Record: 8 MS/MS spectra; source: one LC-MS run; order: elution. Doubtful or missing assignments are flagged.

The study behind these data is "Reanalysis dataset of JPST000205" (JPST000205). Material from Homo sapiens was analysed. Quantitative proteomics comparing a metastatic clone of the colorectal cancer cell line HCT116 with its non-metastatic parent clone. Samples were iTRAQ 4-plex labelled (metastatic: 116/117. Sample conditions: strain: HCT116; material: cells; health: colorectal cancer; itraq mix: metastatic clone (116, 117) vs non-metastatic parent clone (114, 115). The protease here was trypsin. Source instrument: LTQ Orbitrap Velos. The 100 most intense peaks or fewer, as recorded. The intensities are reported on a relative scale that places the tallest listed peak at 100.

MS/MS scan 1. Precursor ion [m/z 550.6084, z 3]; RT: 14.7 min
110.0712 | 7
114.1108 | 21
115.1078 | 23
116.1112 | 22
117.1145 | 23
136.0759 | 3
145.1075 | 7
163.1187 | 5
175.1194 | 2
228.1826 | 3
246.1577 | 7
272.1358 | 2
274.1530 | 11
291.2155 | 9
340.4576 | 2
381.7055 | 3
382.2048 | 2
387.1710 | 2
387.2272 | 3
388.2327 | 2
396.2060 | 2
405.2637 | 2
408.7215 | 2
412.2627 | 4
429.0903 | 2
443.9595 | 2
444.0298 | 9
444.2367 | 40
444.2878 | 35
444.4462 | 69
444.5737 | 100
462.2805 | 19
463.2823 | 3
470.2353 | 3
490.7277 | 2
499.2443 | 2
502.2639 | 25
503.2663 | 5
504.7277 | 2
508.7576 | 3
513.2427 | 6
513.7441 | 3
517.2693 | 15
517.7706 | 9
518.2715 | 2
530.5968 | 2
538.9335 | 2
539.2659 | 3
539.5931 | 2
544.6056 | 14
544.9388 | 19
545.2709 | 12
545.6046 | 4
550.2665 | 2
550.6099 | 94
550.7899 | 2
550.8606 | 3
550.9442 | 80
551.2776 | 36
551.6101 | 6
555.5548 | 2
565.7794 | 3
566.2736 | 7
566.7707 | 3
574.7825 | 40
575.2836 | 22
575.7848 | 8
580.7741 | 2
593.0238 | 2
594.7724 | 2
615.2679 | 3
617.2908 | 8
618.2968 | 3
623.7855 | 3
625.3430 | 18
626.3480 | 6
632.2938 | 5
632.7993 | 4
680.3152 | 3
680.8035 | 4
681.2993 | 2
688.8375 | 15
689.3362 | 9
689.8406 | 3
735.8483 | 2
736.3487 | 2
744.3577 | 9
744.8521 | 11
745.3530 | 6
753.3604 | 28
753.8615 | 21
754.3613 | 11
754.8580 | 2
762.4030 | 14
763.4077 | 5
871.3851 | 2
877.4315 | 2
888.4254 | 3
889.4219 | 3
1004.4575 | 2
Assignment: (+144.10)-ELDDRDHYGNK(+144.10), probability 99%
Mass error: -0.9 ppm
Taxon: Homo sapiens
Residues whose order the peaks leave open: G9-N10
Interpreted peaks:
immonium H 110.0712
reporter 114.1108
reporter 115.1078
reporter 116.1112
reporter 117.1145
immonium Y 136.0759
a1 246.1577
int(DR) 272.1358
b1 274.1530
y1 291.2155
y5++ 381.7055
y5++ isotope 382.2048
y3 462.2805
y3 isotope 463.2823
b3 502.2639
b3 isotope 503.2663
b7-NH3++ 504.7277
y7-NH3++ 508.7576
b7++ 513.2427
b7++ isotope 513.7441
y7++ 517.2693
y7++ isotope 517.7706
y7++ 2nd isotope 518.2715
p-H2O+++ 544.6056
p-NH3+++ 544.9388
p-NH3+++ isotope 545.2709
p-NH3+++ 2nd isotope 545.6046
p+++ 550.6099
p+++ isotope 550.9442
p+++ 2nd isotope 551.2776
p+++ 3rd isotope 551.6101
y8-H2O++ 565.7794
y8-NH3++ 566.2736
y8-NH3++ isotope 566.7707
y8++ 574.7825
y8++ isotope 575.2836
y8++ 2nd isotope 575.7848
b8++ 594.7724
b4 617.2908
b4 isotope 618.2968
y9-NH3++ 623.7855
y4 625.3430
y4 isotope 626.3480
y9++ 632.2938
y9++ isotope 632.7993
y10++ 688.8375
y10++ isotope 689.3362
y10++ 2nd isotope 689.8406
y5 762.4030
y5 isotope 763.4077
b6-NH3 871.3851
y6 877.4315
b6 888.4254
b6 isotope 889.4219

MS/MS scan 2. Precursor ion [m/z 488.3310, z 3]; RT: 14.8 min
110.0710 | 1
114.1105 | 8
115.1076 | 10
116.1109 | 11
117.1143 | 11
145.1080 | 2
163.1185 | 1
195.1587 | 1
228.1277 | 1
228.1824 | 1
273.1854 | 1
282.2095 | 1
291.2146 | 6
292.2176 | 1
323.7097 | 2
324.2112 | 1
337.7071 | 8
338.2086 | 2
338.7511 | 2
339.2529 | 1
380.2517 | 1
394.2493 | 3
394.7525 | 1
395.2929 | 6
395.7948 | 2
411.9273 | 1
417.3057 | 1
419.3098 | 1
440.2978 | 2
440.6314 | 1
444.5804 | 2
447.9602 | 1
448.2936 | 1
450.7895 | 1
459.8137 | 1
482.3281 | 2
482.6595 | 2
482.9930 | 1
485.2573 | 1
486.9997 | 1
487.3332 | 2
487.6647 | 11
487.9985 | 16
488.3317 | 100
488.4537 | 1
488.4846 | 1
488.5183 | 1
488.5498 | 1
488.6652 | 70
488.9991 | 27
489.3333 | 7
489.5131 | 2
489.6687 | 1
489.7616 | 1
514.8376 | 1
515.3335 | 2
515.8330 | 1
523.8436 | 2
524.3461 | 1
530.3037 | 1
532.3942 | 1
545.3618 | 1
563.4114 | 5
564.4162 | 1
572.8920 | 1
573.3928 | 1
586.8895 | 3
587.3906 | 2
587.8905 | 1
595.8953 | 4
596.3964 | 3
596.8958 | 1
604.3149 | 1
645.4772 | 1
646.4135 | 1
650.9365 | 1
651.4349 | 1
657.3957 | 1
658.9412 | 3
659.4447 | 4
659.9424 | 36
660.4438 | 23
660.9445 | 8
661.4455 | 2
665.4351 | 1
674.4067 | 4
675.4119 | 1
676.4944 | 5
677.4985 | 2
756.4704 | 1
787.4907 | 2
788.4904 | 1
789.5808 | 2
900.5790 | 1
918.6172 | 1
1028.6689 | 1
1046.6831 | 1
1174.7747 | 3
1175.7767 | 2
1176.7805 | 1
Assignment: (+144.10)-K(+144.10)QEILK(+144.10)K(+144.10), probability 50%; else (+144.10)-K(+144.10)QEIIK(+144.10)K(+144.10), probability 50%
Interpreted peaks for the leading candidate:
reporter 114.1105
reporter 115.1076
reporter 116.1109
reporter 117.1143
whole tag 145.1080
b2++ 273.1854
y2++ 282.2095
y1 291.2146
y1 isotope 292.2176
b3++ 337.7071
b3++ isotope 338.2086
y3++ 338.7511
y3++ isotope 339.2529
b4++ 394.2493
b4++ isotope 394.7525
y4++ 395.2929
y4++ isotope 395.7948
b1 417.3057
b5++ 450.7895
y5++ 459.8137
p-H2O+++ 482.3281
p-NH3+++ 482.6595
p-NH3+++ isotope 482.9930
p+++ 488.3317
y6-H2O++ 514.8376
y6-NH3++ 515.3335
y6-NH3++ isotope 515.8330
y6++ 523.8436
y6++ isotope 524.3461
b2 545.3618
y2 563.4114
y2 isotope 564.4162
b6++ 586.8895
b6++ isotope 587.3906
b6++ 2nd isotope 587.8905
a3 646.4135
b3 674.4067
b3 isotope 675.4119
y3 676.4944
y3 isotope 677.4985
b4 787.4907
b4 isotope 788.4904
y4 789.5808
b5 900.5790
y5 918.6172
y6-H2O 1028.6689
y6 1046.6831

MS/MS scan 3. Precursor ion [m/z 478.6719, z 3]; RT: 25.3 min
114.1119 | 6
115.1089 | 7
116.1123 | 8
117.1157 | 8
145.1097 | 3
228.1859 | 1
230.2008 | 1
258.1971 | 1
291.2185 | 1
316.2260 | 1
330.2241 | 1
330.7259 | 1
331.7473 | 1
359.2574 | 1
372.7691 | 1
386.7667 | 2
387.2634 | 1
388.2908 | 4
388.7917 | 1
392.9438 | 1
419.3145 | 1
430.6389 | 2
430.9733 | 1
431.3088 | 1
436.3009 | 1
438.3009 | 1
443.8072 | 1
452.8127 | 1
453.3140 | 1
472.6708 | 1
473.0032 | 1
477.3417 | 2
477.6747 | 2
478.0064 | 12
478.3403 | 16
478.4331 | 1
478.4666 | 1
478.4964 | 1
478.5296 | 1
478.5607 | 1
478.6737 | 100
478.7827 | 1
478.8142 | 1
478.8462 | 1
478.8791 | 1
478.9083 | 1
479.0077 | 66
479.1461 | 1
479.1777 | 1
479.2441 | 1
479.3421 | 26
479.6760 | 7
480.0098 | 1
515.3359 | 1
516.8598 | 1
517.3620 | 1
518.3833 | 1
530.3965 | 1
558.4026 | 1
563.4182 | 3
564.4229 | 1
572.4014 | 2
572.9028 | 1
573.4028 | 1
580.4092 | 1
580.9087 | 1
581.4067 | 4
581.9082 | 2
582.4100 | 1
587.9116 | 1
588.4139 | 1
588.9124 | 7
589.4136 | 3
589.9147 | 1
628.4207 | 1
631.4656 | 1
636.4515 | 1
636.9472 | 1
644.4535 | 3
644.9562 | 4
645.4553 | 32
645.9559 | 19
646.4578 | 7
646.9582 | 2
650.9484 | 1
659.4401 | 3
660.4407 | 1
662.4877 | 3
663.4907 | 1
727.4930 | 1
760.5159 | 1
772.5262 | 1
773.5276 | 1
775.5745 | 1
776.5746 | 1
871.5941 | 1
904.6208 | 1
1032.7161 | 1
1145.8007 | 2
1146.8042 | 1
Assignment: (+144.10)-IK(+144.10)EIVK(+144.10)K(+144.10), probability 90%
Mass error: +7.7 ppm
Residues whose order the peaks leave open: none
Interpreted peaks:
reporter 114.1119
reporter 115.1089
reporter 116.1123
reporter 117.1157
whole tag 145.1097
a1 230.2008
b1 258.1971
y1 291.2185
b3++ 330.2241
b3++ isotope 330.7259
y3++ 331.7473
b4++ 386.7667
y4++ 388.2908
y4++ isotope 388.7917
y6+++ 392.9438
b5++ 436.3009
y5-H2O++ 443.8072
y5++ 452.8127
y5++ isotope 453.3140
p-H2O+++ 472.6708
p-H2O+++ isotope 473.0032
p+++ 478.6737
int(K(+144.10)EI) 515.3359
b2 530.3965
y2 563.4182
y2 isotope 564.4229
b6++ 572.4014
b6++ isotope 572.9028
b6++ 2nd isotope 573.4028
y6++ 588.9124
y6++ isotope 589.4136
y6++ 2nd isotope 589.9147
y3-NH3 645.4553
y3-NH3 isotope 646.4578
b3 659.4401
b3 isotope 660.4407
y3 662.4877
y3 isotope 663.4907
b4 772.5262
b4 isotope 773.5276
y4 775.5745
y4 isotope 776.5746
b5 871.5941
y5 904.6208

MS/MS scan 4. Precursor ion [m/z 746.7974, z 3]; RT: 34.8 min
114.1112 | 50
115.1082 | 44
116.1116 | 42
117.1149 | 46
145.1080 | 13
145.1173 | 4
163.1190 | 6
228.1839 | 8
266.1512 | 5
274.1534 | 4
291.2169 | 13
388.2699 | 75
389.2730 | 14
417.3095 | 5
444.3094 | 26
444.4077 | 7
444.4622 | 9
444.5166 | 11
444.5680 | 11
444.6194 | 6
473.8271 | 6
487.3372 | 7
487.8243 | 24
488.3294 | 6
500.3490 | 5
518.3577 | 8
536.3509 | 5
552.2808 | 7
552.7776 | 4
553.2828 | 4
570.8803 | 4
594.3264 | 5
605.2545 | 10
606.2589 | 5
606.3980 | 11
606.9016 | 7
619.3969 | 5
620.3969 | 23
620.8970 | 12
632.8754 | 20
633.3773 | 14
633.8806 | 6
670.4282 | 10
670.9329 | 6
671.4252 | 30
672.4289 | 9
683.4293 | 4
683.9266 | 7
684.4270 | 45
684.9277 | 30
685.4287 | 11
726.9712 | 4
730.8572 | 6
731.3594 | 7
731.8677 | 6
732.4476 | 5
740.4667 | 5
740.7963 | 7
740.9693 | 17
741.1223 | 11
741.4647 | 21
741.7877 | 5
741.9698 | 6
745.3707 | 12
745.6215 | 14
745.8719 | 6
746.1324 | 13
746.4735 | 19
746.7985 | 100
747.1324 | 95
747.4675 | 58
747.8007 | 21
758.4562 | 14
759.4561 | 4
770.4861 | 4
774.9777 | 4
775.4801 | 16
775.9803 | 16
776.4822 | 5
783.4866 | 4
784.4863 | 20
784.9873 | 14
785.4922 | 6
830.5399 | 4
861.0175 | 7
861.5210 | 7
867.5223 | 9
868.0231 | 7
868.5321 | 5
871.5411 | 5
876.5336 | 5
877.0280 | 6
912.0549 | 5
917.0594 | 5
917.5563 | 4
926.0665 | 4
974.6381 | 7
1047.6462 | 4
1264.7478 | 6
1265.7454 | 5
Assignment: (+144.10)-K(+144.10)TPSK(+144.10)PPAQLSPSVPK(+144.10), probability 99%
Mass error: +4.9 ppm
Taxon: Homo sapiens
Residues whose order the peaks leave open: P3-K5, P7-A8, P12-S13
Interpreted peaks:
reporter 114.1112
reporter 115.1082
reporter 116.1116
reporter 117.1149
int(PPA) 266.1512
y1 291.2169
y2 388.2699
y2 isotope 389.2730
b1 417.3095
y3 487.3372
b5++ 487.8243
b5++ isotope 488.3294
b2-H2O 500.3490
b2 518.3577
b6++ 536.3509
int(PPAQLS) 594.3264
b8++ 620.3969
b8++ isotope 620.8970
y11++ 632.8754
y11++ isotope 633.3773
y11++ 2nd isotope 633.8806
y5 671.4252
y5 isotope 672.4289
b9++ 684.4270
b9++ isotope 684.9277
b9++ 2nd isotope 685.4287
b10++ 740.9693
p-NH3+++ 741.1223
b10++ isotope 741.4647
b10++ 2nd isotope 741.9698
p+++ 746.7985
p+++ isotope 747.1324
p+++ 2nd isotope 747.4675
p+++ 3rd isotope 747.8007
y6 758.4562
y6 isotope 759.4561
b11-H2O++ 775.4801
b11-H2O++ isotope 775.9803
b11-H2O++ 2nd isotope 776.4822
b11++ 784.4863
b11++ isotope 784.9873
b11++ 2nd isotope 785.4922
y14++ 861.0175
y14++ isotope 861.5210
b13-H2O++ 867.5223
b13-H2O++ isotope 868.0231
b13-H2O++ 2nd isotope 868.5321
y7 871.5411
b13++ 876.5336
b13++ isotope 877.0280
b14-H2O++ 917.0594
b14-H2O++ isotope 917.5563
b14++ 926.0665
b5 974.6381
y11 1264.7478
y11 isotope 1265.7454

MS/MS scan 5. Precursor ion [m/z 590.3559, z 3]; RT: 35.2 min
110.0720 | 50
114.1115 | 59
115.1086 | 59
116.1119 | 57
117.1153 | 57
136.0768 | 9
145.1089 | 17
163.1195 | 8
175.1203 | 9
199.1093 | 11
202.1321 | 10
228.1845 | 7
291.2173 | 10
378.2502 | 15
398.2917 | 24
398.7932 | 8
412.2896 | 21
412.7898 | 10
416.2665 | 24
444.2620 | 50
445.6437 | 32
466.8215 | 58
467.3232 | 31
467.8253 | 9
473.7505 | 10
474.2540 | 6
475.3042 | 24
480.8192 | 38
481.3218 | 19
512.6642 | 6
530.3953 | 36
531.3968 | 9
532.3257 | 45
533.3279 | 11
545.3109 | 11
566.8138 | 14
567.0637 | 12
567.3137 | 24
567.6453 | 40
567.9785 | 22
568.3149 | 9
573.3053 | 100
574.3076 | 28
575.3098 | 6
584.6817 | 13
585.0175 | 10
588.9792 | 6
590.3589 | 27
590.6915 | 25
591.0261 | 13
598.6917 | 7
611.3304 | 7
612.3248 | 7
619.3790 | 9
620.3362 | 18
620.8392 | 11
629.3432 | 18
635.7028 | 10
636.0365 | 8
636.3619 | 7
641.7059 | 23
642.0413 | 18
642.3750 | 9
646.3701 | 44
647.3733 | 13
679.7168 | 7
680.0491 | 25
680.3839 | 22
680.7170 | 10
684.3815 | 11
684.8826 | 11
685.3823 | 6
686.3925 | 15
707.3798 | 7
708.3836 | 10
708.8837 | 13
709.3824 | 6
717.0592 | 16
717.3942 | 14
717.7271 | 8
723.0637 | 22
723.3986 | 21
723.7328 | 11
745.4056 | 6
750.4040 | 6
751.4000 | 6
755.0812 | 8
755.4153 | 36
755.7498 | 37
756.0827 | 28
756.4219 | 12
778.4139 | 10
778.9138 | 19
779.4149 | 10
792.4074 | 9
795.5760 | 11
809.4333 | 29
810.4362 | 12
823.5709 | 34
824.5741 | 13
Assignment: (+144.10)-LK(+144.10)PPVHYNGPSK(+144.10), probability 99%
Mass error: +5.5 ppm
Taxon: Homo sapiens
Residues whose order the peaks leave open: L1-K2, P3-V5
Interpreted peaks:
immonium H 110.0720
reporter 114.1115
reporter 115.1086
reporter 116.1119
reporter 117.1153
immonium Y 136.0768
whole tag 145.1089
y1 291.2173
y2 378.2502
b5++ 412.2896
b5++ isotope 412.7898
y7++ 473.7505
y7++ isotope 474.2540
y3 475.3042
b6++ 480.8192
b6++ isotope 481.3218
b2 530.3953
b2 isotope 531.3968
y4 532.3257
y4 isotope 533.3279
p-NH3+++ 584.6817
p-NH3+++ isotope 585.0175
p+++ 590.3589
p+++ isotope 590.6915
p+++ 2nd isotope 591.0261
y10-H2O++ 611.3304
b8++ 619.3790
y10++ 620.3362
y10++ isotope 620.8392
y5-NH3 629.3432
y5 646.3701
y5 isotope 647.3733
y6-NH3 792.4074
a5 795.5760
y6 809.4333
y6 isotope 810.4362
b5 823.5709
b5 isotope 824.5741

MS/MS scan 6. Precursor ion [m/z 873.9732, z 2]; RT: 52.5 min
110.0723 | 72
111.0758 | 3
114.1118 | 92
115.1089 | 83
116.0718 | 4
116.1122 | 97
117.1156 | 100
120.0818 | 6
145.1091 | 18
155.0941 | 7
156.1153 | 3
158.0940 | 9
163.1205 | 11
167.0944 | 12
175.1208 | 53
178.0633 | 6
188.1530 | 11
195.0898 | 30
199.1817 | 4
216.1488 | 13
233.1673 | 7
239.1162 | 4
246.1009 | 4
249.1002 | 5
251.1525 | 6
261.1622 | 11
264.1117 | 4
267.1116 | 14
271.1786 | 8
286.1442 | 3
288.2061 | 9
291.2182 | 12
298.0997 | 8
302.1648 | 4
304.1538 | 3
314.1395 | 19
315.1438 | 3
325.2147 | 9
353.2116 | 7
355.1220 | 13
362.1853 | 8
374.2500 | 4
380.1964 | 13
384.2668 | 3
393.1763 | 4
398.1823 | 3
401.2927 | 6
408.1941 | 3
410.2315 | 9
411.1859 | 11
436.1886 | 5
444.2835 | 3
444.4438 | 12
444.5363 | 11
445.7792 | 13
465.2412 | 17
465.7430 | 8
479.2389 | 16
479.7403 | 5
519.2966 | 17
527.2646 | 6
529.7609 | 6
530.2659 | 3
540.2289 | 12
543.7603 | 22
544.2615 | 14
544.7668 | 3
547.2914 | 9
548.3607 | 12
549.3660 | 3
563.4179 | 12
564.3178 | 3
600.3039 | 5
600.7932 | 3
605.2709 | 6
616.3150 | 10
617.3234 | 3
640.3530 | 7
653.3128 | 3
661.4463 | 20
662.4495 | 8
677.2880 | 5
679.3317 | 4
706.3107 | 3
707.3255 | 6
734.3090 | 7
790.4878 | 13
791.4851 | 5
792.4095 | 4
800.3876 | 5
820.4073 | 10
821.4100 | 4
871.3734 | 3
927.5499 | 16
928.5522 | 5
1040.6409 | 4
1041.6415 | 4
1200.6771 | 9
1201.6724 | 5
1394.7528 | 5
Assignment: (+144.10)-AHGHC(+57.02)LHEIFLLR, probability 99%
Mass error: +2.8 ppm
Taxon: Homo sapiens
Residues whose order the peaks leave open: none
Interpreted peaks:
immonium H 110.0723
immonium H isotope 111.0758
reporter 114.1118
reporter 115.1089
reporter 116.1122
reporter 117.1156
immonium F 120.0818
whole tag 145.1091
y1-NH3 158.0940
int(HG-CO) 167.0944
y1 175.1208
a1 188.1530
int(HG) 195.0898
b1 216.1488
int(IF-CO) 233.1673
int(HE-CO) 239.1162
int(HE-H2O) 249.1002
int(LH) 251.1525
int(IF) 261.1622
int(HE) 267.1116
y2-NH3 271.1786
y2 288.2061
int(HC(+57.02)) 298.0997
a2 325.2147
b2 353.2116
int(GHC(+57.02)) 355.1220
int(LHE-H2O) 362.1853
int(IFL) 374.2500
int(LHE) 380.1964
y3-NH3 384.2668
y3 401.2927
b3 410.2315
int(HC(+57.02)L) 411.1859
b7++ 479.2389
b7++ isotope 479.7403
a4 519.2966
int(HEIF) 527.2646
int(C(+57.02)LHE) 540.2289
b8++ 543.7603
b8++ isotope 544.2615
b8++ 2nd isotope 544.7668
b4 547.2914
y4 548.3607
y4 isotope 549.3660
b9++ 600.3039
y5 661.4463
y5 isotope 662.4495
a5 679.3317
b5 707.3255
y6 790.4878
y6 isotope 791.4851
a6 792.4095
b6 820.4073
b6 isotope 821.4100
y7 927.5499
y7 isotope 928.5522
y8 1040.6409
y8 isotope 1041.6415
y9 1200.6771
y9 isotope 1201.6724
y11 1394.7528

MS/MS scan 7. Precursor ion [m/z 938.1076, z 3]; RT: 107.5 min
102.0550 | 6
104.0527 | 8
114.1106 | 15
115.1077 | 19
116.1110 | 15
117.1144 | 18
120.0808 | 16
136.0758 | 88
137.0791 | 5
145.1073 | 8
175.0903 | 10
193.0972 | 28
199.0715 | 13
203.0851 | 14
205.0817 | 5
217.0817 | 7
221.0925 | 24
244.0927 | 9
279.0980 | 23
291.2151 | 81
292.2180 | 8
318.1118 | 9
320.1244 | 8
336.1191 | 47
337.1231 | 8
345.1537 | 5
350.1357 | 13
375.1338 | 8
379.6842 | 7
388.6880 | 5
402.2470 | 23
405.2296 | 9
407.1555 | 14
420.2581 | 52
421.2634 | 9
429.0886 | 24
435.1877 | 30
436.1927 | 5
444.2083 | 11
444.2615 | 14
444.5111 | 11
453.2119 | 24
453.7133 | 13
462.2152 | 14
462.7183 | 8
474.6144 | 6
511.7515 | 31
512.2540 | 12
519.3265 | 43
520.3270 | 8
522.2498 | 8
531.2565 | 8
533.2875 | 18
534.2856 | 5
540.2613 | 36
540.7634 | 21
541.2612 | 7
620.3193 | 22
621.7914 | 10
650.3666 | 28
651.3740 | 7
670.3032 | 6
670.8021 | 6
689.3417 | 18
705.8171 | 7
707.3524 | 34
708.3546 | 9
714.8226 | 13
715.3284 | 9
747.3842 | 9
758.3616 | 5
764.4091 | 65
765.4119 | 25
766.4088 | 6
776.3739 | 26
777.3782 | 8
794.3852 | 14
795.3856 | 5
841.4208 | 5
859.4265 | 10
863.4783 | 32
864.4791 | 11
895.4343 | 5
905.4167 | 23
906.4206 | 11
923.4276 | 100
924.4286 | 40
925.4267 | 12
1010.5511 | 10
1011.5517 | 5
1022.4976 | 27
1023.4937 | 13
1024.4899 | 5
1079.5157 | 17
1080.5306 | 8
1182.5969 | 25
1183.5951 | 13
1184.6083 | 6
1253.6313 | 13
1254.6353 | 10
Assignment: (+144.10)-IM(+15.99)QSSSEVGYDAMAGDFVNMVEK(+144.10), probability 99%
Mass error: +0.0 ppm
Taxon: Homo sapiens
Residues whose order the peaks leave open: I1-M2, Y10-M13, G15-D16
Interpreted peaks:
immonium E 102.0550
immonium M 104.0527
reporter 114.1106
reporter 115.1077
reporter 116.1110
reporter 117.1144
immonium F 120.0808
immonium Y 136.0758
immonium Y isotope 137.0791
int(AM-CO) 175.0903
int(GY-CO) 193.0972
int(SE-H2O) 199.0715
int(AM) 203.0851
int(SE) 217.0817
int(GY) 221.0925
int(AGD) 244.0927
int(YD) 279.0980
y1 291.2151
y1 isotope 292.2180
int(DAM) 318.1118
int(GDF) 320.1244
int(GYD) 336.1191
int(GYD) isotope 337.1231
int(YDA) 350.1357
int(MAGD) 375.1338
y2-H2O 402.2470
b2 405.2296
int(GYDA) 407.1555
y2 420.2581
y2 isotope 421.2634
int(VGYD) 435.1877
int(VGYD) isotope 436.1927
y3 519.3265
y3 isotope 520.3270
b3 533.2875
b3 isotope 534.2856
b4 620.3193
y4 650.3666
y4 isotope 651.3740
b5-H2O 689.3417
b5 707.3524
b5 isotope 708.3546
y5-NH3 747.3842
y5 764.4091
y5 isotope 765.4119
y5 2nd isotope 766.4088
b6-H2O 776.3739
b6-H2O isotope 777.3782
b6 794.3852
b6 isotope 795.3856
b7-CH4SO 859.4265
y6 863.4783
y6 isotope 864.4791
a7 895.4343
b7-H2O 905.4167
b7-H2O isotope 906.4206
b7 923.4276
b7 isotope 924.4286
b7 2nd isotope 925.4267
y7 1010.5511
y7 isotope 1011.5517
b8 1022.4976
b8 isotope 1023.4937
b8 2nd isotope 1024.4899
b9 1079.5157
y9 1182.5969
y9 isotope 1183.5951
y9 2nd isotope 1184.6083
y10 1253.6313
y10 isotope 1254.6353

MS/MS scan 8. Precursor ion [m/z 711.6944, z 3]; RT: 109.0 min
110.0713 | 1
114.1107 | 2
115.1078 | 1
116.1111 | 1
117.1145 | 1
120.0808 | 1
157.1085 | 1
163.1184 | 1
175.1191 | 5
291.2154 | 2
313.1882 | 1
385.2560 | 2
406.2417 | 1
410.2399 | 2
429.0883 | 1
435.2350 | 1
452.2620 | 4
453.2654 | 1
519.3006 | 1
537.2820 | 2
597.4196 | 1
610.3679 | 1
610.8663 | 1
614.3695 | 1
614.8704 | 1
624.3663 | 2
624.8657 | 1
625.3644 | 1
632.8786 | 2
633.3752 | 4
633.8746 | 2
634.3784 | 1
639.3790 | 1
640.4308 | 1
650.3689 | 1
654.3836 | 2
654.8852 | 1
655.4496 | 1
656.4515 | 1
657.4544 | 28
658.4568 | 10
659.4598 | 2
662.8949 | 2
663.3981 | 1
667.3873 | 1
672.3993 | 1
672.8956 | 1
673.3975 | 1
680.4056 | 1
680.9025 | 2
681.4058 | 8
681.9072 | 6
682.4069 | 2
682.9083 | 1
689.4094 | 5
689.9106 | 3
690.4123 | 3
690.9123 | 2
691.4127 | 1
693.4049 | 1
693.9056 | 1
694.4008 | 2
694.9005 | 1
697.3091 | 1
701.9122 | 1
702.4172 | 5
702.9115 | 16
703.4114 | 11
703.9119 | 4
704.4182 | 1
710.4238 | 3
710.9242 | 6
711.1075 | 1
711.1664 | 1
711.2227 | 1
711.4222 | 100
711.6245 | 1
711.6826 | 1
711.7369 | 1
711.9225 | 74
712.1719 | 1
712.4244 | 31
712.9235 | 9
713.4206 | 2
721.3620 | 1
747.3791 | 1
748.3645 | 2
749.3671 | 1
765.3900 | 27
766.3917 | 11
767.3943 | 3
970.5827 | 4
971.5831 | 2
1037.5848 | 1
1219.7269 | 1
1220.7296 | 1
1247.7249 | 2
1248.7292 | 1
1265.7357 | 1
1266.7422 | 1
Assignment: (+144.10)-SGTFC(+57.02)LADTC(+57.02)LLLMDK(+144.10), probability 90%
Mass error: +2.5 ppm
Taxon: Homo sapiens
Residues whose order the peaks leave open: S1-F4, L6-L12, L13-M14
Interpreted peaks:
reporter 114.1107
reporter 115.1078
reporter 116.1111
reporter 117.1145
immonium F 120.0808
y1 291.2154
y2 406.2417
b4 537.2820
y4 650.3689
b5 697.3091